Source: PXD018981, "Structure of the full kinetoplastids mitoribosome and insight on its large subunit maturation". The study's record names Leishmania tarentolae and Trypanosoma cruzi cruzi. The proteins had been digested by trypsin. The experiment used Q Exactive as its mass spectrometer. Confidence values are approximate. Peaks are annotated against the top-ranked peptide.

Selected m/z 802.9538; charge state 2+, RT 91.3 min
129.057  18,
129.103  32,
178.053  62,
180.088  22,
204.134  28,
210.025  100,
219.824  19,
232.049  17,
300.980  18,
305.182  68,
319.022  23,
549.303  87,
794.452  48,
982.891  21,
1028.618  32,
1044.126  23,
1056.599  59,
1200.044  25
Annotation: 129.103 -> y1-18 | 204.134 -> y2 | 305.182 -> y3 | 549.303 -> y5 | 794.452 -> precursor-17^2+ | 1056.599 -> b9
Likeliest peptide: LDRKTLESLPFTGK
Posterior probability: 60%
Other candidates: n/a